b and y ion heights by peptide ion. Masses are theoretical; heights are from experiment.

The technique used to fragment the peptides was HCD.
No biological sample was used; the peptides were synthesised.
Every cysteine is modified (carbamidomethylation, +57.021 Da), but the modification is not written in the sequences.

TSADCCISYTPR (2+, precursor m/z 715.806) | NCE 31
mz = 175.119 abundance = 30 assignment = y1
mz = 189.087 abundance = 23 assignment = b2
mz = 272.172 abundance = 38 assignment = y2
mz = 373.219 abundance = 38 assignment = y3
mz = 528.734 abundance = 8 assignment = y8 2+
mz = 536.283 abundance = 18 assignment = y4
mz = 623.315 abundance = 100 assignment = y5
mz = 736.399 abundance = 45 assignment = y6
mz = 896.429 abundance = 51 assignment = y7
mz = 1056.460 abundance = 28 assignment = y8
mz = 1171.487 abundance = 34 assignment = y9
mz = 1242.524 abundance = 21 assignment = y10

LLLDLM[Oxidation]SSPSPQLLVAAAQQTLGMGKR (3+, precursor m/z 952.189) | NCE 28
mz = 175.119 abundance = 7 assignment = y1
mz = 227.175 abundance = 50 assignment = b2
mz = 303.214 abundance = 1 assignment = y2
mz = 340.259 abundance = 9 assignment = b3
mz = 360.235 abundance = 5 assignment = y3
mz = 445.747 abundance = 1 assignment = y8 2+
mz = 455.286 abundance = 44 assignment = b4
mz = 491.276 abundance = 2 assignment = y4
mz = 509.777 abundance = 2 assignment = y9 2+
mz = 545.295 abundance = 3 assignment = y10 2+
mz = 548.297 abundance = 8 assignment = y5
mz = 568.370 abundance = 13 assignment = b5
mz = 580.814 abundance = 3 assignment = y11 2+
mz = 616.332 abundance = 6 assignment = y12 2+
mz = 661.381 abundance = 4 assignment = y6
mz = 665.867 abundance = 4 assignment = y13 2+
mz = 715.406 abundance = 11 assignment = b6
mz = 722.409 abundance = 2 assignment = y14 2+
mz = 762.429 abundance = 6 assignment = y7
mz = 778.951 abundance = 1 assignment = y15 2+
mz = 802.438 abundance = 7 assignment = b7
mz = 889.470 abundance = 8 assignment = b8
mz = 890.488 abundance = 9 assignment = y8
mz = 891.506 abundance = 19 assignment = y17 2+
mz = 935.022 abundance = 4 assignment = y18 2+
mz = 983.549 abundance = 100 assignment = y19 2+
mz = 1018.546 abundance = 8 assignment = y9
mz = 1027.065 abundance = 32 assignment = y20 2+
mz = 1070.581 abundance = 49 assignment = y21 2+
mz = 1073.555 abundance = 4 assignment = b10
mz = 1089.583 abundance = 11 assignment = y10
mz = 1144.099 abundance = 39 assignment = y22 2+
mz = 1160.620 abundance = 9 assignment = y11
mz = 1200.641 abundance = 14 assignment = y23 2+
mz = 1231.658 abundance = 14 assignment = y12
mz = 1258.154 abundance = 19 assignment = y24 2+
mz = 1298.666 abundance = 3 assignment = b12
mz = 1314.696 abundance = 7 assignment = y25 2+
mz = 1330.726 abundance = 6 assignment = y13
mz = 1443.810 abundance = 3 assignment = y14

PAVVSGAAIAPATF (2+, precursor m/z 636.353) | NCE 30
mz = 166.086 abundance = 34 assignment = y1
mz = 169.097 abundance = 64 assignment = b2
mz = 267.134 abundance = 81 assignment = y2
mz = 268.166 abundance = 35 assignment = b3
mz = 338.171 abundance = 3 assignment = y3
mz = 367.234 abundance = 32 assignment = b4
mz = 435.224 abundance = 100 assignment = y4
mz = 454.266 abundance = 13 assignment = b5
mz = 506.261 abundance = 38 assignment = y5
mz = 511.287 abundance = 6 assignment = b6
mz = 582.325 abundance = 27 assignment = b7
mz = 653.362 abundance = 78 assignment = b8
mz = 766.446 abundance = 45 assignment = b9
mz = 837.483 abundance = 54 assignment = b10
mz = 1005.573 abundance = 8 assignment = b12

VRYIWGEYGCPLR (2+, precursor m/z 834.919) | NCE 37
mz = 175.119 abundance = 100 assignment = y1
mz = 256.177 abundance = 43 assignment = b2
mz = 385.256 abundance = 21 assignment = y3
mz = 419.240 abundance = 23 assignment = b3
mz = 765.371 abundance = 40 assignment = y6
mz = 904.468 abundance = 30 assignment = b7
mz = 951.435 abundance = 51 assignment = y8
mz = 1067.531 abundance = 23 assignment = b8
mz = 1124.552 abundance = 19 assignment = b9
mz = 1137.515 abundance = 90 assignment = y9
mz = 1284.583 abundance = 29 assignment = b10
mz = 1413.662 abundance = 40 assignment = y11

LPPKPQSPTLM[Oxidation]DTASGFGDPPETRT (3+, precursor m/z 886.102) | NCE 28
mz = 211.144 abundance = 8 assignment = b2
mz = 350.685 abundance = 14 assignment = y6 2+
mz = 377.214 abundance = 5 assignment = y3
mz = 510.243 abundance = 1 assignment = y9 2+
mz = 603.310 abundance = 7 assignment = y5
mz = 700.362 abundance = 100 assignment = y6
mz = 711.869 abundance = 3 assignment = b13 2+
mz = 748.435 abundance = 2 assignment = b7
mz = 815.389 abundance = 6 assignment = y7
mz = 872.411 abundance = 7 assignment = y8
mz = 946.536 abundance = 4 assignment = b9
mz = 978.972 abundance = 3 assignment = b19 2+
mz = 1019.479 abundance = 5 assignment = y9
mz = 1059.620 abundance = 3 assignment = b10
mz = 1076.501 abundance = 8 assignment = y10
mz = 1111.008 abundance = 2 assignment = y21 2+
mz = 1163.533 abundance = 11 assignment = y11
mz = 1223.581 abundance = 3 assignment = y23 2+
mz = 1234.570 abundance = 6 assignment = y12